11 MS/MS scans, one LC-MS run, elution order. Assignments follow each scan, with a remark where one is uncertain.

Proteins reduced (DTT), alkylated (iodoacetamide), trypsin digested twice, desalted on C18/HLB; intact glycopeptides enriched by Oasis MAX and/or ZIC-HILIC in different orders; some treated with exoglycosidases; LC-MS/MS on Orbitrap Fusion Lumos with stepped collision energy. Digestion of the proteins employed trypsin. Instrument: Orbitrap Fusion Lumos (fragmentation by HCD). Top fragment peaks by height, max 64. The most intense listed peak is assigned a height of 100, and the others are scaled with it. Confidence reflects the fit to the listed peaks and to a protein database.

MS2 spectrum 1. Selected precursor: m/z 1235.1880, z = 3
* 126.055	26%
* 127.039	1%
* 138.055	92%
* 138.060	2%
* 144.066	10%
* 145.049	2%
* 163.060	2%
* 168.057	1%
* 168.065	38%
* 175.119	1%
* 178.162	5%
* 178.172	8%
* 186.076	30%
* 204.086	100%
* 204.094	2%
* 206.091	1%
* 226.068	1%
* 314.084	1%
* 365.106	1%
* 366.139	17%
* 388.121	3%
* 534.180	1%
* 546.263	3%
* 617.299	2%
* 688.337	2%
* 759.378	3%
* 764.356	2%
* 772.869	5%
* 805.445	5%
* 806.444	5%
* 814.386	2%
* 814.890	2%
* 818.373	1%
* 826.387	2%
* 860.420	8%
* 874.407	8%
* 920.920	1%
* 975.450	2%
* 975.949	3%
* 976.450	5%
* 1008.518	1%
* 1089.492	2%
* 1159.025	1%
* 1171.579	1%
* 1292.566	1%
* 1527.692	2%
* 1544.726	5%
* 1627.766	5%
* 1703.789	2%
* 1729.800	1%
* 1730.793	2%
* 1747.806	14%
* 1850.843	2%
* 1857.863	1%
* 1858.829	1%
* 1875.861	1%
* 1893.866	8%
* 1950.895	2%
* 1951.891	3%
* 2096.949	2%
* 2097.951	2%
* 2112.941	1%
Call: TPEKNDTAAAGQGER carrying about 2159 Da of N-glycan of unsettled composition, probability 0.90
Measured neutral mass: 3702.542 Da
Matched peaks:
mz,ion
175.119,y1+
546.263,y5+
617.299,y6+
688.337,y7+
759.378,y8+
860.420,y9+
975.450,y10+
1089.492,y11+
138.055,oxonium HexNAc fragment
144.066,oxonium HexNAc fragment
168.065,oxonium HexNAc-2H2O
186.076,oxonium HexNAc-H2O
204.086,oxonium HexNAc
366.139,oxonium HexHexNAc
772.869,Y0++
874.407,Y1++
975.949,Y2++
1544.726,Y0+
1747.806,Y1+
1893.866,Y1+Fuc+
1950.895,Y2+
2096.949,Y2+Fuc+
2112.941,Y3+
976.450,Y2++ 13C
1951.891,Y2+ 13C
2097.951,Y2+Fuc+ 13C

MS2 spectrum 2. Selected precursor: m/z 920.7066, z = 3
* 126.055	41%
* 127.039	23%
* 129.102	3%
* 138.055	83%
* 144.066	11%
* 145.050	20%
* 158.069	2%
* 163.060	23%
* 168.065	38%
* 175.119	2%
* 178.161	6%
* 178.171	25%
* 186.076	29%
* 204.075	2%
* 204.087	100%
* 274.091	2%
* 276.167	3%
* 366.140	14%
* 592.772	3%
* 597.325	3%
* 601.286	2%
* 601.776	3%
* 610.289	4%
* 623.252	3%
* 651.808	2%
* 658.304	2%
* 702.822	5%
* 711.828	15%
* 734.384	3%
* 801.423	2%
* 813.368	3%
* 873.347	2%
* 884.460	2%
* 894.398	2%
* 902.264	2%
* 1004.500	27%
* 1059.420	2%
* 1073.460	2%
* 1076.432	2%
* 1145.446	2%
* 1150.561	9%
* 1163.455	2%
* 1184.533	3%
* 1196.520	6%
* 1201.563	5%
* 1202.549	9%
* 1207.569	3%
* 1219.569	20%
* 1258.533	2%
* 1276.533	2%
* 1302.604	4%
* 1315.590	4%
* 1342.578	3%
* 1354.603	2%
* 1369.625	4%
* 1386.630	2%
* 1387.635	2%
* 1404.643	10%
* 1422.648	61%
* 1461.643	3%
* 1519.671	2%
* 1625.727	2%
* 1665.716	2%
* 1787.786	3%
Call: ENQN(HexNAc2Hex7)HSYSLK, probability 0.90
Theoretical neutral mass: 2759.0914 Da; Measured neutral mass: 2759.098 Da
Matched peaks:
mz,ion
597.325,y5+
734.384,y6+
623.252,b5+
873.347,b7+
1073.460,b9+
129.102,y1-H2O+
138.055,oxonium HexNAc fragment
144.066,oxonium HexNAc fragment
168.065,oxonium HexNAc-2H2O
186.076,oxonium HexNAc-H2O
204.087,oxonium HexNAc
366.140,oxonium HexHexNAc
610.289,Y0++
711.828,Y1++
813.368,Y2++
894.398,Y3++
1219.569,Y0+
1422.648,Y1+
1625.727,Y2+
1787.786,Y3+

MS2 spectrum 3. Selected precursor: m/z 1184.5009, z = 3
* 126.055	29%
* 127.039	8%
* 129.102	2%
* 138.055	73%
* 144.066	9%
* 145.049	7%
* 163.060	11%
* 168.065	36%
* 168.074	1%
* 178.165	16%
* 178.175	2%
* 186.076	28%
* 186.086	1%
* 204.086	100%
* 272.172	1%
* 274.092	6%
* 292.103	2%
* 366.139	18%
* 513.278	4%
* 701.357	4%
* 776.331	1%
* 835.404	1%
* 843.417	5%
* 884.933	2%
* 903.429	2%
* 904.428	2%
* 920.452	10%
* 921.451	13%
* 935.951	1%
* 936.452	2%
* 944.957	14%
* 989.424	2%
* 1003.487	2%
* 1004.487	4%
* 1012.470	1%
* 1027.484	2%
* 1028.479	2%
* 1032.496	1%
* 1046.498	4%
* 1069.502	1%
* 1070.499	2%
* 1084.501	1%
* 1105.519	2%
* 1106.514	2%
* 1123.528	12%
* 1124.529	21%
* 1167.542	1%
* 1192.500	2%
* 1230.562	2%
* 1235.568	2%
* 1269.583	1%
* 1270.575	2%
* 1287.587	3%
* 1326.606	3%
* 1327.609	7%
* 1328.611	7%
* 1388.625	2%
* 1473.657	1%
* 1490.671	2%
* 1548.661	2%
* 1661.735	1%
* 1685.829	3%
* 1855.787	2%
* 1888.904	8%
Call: KVIC(cam)TGPNDTSPGSPR, glycosylated (about 1865 Da of glycan, composition uncertain), taking the precursor as the M+1 isotope peak, probability 0.90
Measured neutral mass: 3550.481 Da
Matched peaks:
mz,ion
272.172,y2+
513.278,y5+
701.357,y7+
1027.484,y10+
1084.501,y11+
1167.542,y12-H2O+
1069.502,b10-NH3+
138.055,oxonium HexNAc fragment
144.066,oxonium HexNAc fragment
168.065,oxonium HexNAc-2H2O
186.076,oxonium HexNAc-H2O
204.086,oxonium HexNAc
366.139,oxonium HexHexNAc
843.417,Y0++
944.957,Y1++
1046.498,Y2++
1685.829,Y0+
1888.904,Y1+
1028.479,y10+ 13C
1070.499,b10-NH3+ 13C

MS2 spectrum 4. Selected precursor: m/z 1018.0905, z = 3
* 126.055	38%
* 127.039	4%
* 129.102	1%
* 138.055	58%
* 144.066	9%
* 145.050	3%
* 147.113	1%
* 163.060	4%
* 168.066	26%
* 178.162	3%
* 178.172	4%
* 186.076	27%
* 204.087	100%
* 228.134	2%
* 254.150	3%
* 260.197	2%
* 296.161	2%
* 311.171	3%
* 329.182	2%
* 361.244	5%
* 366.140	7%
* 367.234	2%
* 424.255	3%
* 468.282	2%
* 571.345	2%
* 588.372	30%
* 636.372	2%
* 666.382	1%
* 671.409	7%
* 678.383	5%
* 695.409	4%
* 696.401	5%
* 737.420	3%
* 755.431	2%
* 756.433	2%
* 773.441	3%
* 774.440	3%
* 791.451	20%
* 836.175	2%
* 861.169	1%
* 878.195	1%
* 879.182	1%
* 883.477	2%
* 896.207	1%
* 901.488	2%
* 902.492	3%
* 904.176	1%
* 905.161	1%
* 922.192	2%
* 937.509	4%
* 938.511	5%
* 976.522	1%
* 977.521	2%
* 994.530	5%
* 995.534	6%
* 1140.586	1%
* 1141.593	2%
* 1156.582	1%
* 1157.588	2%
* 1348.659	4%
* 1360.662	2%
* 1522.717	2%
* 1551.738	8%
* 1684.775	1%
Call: none found
Measured neutral mass: 3051.250 Da

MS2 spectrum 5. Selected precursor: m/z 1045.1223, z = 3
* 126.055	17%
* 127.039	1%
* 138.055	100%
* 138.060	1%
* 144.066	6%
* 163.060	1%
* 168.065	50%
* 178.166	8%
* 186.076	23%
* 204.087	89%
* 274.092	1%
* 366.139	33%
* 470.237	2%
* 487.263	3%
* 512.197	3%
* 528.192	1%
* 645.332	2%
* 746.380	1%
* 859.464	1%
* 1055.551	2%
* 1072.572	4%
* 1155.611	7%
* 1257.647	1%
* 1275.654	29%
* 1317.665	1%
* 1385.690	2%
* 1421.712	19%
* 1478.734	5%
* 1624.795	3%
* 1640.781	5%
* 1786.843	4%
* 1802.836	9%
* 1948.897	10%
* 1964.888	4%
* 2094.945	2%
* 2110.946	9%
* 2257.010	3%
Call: VNLTGTPSQR carrying about 2061 Da of N-glycan of unsettled composition, probability 0.90
Measured neutral mass: 3132.345 Da
Matched peaks:
mz,ion
487.263,y4+
645.332,y6+
746.380,y7+
859.464,y8+
470.237,y4-NH3+
138.055,oxonium HexNAc fragment
144.066,oxonium HexNAc fragment
168.065,oxonium HexNAc-2H2O
186.076,oxonium HexNAc-H2O
204.087,oxonium HexNAc
366.139,oxonium HexHexNAc
512.197,oxonium HexHexNAcFuc
528.192,oxonium Hex2HexNAc
1072.572,Y0+
1275.654,Y1+
1421.712,Y1+Fuc+
1478.734,Y2+
1624.795,Y2+Fuc+
1640.781,Y3+
1802.836,Y4+
1964.888,Y5+

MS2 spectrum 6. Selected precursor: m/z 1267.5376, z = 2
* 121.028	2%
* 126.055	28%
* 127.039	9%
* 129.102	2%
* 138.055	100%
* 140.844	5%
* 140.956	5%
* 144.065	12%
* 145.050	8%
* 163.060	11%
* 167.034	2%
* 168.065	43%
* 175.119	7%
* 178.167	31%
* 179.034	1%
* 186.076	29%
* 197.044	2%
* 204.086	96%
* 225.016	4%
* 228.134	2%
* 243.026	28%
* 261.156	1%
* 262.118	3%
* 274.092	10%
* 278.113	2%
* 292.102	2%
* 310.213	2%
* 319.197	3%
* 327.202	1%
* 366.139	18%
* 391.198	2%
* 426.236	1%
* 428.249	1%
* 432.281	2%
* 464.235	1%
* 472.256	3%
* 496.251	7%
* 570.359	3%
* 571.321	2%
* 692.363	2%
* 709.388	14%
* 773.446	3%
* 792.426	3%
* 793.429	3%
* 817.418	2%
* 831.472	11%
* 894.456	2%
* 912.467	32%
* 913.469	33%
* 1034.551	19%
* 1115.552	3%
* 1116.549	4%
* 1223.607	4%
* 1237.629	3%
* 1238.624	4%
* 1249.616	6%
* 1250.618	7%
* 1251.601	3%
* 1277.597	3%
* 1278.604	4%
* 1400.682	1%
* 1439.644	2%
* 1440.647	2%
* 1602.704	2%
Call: FNPIVNK, glycosylated (about 1703 Da of glycan, composition uncertain), probability 0.90
Measured neutral mass: 2533.061 Da
Matched peaks:
mz,ion
261.156,y2+
570.359,y5+
262.118,b2+
472.256,b4+
571.321,b5+
129.102,y1-H2O+
138.055,oxonium HexNAc fragment
144.065,oxonium HexNAc fragment
168.065,oxonium HexNAc-2H2O
186.076,oxonium HexNAc-H2O
204.086,oxonium HexNAc
366.139,oxonium HexHexNAc
831.472,Y0+
1034.551,Y1+
1237.629,Y2+
310.213,internal PIV
327.202,internal IVN
1238.624,Y2+ 13C

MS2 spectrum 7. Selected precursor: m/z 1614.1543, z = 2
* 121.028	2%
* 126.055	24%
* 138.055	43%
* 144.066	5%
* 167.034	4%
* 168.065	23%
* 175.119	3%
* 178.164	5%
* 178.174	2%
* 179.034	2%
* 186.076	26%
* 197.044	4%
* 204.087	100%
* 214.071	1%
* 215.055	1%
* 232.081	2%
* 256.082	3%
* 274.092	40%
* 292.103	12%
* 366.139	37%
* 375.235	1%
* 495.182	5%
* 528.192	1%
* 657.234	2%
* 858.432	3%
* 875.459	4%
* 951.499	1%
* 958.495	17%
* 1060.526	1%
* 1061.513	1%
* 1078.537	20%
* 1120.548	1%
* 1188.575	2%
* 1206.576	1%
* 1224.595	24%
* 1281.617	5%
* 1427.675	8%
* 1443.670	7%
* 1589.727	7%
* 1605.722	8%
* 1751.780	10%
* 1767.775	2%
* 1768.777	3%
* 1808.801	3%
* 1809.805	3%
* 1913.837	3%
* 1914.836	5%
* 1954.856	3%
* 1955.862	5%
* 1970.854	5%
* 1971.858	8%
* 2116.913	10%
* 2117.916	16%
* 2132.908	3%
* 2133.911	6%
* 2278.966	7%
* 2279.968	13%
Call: GTDN(HexNAc4Hex5Fuc1NeuAc2)ITVR picked at isotope +1, probability 0.90
Theoretical neutral mass: 3225.2812 Da; Measured neutral mass: 3226.294 Da (M+1 peak)
Matched peaks:
mz,ion
175.119,y1+
375.235,y3+
138.055,oxonium HexNAc fragment
144.066,oxonium HexNAc fragment
168.065,oxonium HexNAc-2H2O
186.076,oxonium HexNAc-H2O
204.087,oxonium HexNAc
274.092,oxonium NeuAc-H2O
292.103,oxonium NeuAc
366.139,oxonium HexHexNAc
528.192,oxonium Hex2HexNAc
657.234,oxonium HexHexNAcNeuAc
875.459,Y0+
1078.537,Y1+
1224.595,Y1+Fuc+
1281.617,Y2+
1427.675,Y2+Fuc+
1443.670,Y3+
1605.722,Y4+
1767.775,Y5+
1768.777,Y5+ 13C

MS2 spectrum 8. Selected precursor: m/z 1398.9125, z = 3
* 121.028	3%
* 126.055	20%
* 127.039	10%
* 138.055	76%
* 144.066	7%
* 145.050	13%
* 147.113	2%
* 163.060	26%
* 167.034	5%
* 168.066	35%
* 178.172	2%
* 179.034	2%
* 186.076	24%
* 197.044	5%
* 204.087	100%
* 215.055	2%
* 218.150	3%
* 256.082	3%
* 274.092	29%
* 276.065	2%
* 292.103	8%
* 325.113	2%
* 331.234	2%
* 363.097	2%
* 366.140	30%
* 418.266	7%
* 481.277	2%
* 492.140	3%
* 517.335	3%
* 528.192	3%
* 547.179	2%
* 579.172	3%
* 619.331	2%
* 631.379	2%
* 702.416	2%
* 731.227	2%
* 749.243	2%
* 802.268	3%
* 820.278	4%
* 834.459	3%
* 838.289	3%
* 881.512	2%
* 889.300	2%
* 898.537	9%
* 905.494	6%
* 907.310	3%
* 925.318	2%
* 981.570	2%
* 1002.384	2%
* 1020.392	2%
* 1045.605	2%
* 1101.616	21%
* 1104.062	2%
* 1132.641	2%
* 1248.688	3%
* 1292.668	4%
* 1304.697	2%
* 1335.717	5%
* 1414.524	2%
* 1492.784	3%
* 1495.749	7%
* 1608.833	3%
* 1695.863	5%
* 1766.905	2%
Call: unidentified
Measured neutral mass: 4193.716 Da

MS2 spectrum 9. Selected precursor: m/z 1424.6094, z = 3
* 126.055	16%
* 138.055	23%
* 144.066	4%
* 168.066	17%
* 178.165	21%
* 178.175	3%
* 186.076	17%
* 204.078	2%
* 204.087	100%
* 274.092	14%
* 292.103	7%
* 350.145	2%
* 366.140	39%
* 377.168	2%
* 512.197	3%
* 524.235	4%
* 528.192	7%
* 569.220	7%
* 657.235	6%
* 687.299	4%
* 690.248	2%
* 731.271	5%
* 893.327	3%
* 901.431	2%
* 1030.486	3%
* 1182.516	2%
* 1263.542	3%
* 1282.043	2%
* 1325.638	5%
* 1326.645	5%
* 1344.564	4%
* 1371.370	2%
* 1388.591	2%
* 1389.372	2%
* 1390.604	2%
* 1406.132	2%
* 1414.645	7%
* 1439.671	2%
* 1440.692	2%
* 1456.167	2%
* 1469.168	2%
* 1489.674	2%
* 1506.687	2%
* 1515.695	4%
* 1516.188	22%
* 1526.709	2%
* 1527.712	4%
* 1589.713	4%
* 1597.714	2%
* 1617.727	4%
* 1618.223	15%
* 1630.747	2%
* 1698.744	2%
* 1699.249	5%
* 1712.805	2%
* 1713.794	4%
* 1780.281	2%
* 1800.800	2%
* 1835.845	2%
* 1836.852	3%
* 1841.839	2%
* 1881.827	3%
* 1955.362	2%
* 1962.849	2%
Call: none found
Measured neutral mass: 4270.806 Da

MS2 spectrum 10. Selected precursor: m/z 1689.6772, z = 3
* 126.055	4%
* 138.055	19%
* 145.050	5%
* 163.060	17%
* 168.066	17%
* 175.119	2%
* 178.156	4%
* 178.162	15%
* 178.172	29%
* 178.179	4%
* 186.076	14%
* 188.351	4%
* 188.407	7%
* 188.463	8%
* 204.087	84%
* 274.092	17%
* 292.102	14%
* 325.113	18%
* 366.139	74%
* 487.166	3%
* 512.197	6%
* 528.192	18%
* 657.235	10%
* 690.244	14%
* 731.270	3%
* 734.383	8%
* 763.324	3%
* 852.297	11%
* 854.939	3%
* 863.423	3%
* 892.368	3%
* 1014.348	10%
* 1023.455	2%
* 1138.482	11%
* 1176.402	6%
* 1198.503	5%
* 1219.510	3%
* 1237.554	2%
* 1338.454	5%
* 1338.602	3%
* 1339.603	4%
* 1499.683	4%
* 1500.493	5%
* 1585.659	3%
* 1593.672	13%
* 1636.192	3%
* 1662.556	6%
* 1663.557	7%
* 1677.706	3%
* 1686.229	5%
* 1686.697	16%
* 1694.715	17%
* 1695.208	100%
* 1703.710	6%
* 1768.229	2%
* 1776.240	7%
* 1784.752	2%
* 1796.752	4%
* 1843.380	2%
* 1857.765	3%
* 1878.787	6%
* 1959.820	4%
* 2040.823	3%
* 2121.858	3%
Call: unassigned
Measured neutral mass: 5066.010 Da

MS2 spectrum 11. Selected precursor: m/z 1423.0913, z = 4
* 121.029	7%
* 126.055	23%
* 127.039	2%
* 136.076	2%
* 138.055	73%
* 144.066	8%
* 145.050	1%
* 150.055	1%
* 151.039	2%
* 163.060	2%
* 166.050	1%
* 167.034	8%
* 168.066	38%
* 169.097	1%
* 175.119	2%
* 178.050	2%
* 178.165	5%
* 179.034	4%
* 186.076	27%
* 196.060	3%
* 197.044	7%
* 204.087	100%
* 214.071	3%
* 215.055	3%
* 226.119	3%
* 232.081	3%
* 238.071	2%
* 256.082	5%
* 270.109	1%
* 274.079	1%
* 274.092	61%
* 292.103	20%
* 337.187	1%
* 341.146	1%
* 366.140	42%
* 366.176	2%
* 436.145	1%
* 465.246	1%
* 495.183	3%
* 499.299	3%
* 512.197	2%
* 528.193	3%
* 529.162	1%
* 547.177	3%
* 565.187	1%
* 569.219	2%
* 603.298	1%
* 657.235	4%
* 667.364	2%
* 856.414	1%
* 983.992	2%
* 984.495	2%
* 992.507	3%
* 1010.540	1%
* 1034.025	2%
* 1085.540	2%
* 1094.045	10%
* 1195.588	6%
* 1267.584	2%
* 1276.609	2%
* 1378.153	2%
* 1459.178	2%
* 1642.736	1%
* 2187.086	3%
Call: VEHVTFN(HexNAc7Hex6Fuc1NeuAc4)FTLENQIHR picked at isotope +1, probability 0.90
Theoretical neutral mass: 5687.3084 Da; Measured neutral mass: 5688.336 Da (M+1 peak)
Matched peaks:
mz,ion
175.119,y1+
667.364,y5+
1010.540,y8+
366.176,b3+
465.246,b4+
138.055,oxonium HexNAc fragment
144.066,oxonium HexNAc fragment
168.066,oxonium HexNAc-2H2O
186.076,oxonium HexNAc-H2O
204.087,oxonium HexNAc
274.092,oxonium NeuAc-H2O
292.103,oxonium NeuAc
366.140,oxonium HexHexNAc
512.197,oxonium HexHexNAcFuc
528.193,oxonium Hex2HexNAc
657.235,oxonium HexHexNAcNeuAc
1094.045,Y1++
1195.588,Y2++
1276.609,Y3++
2187.086,Y1+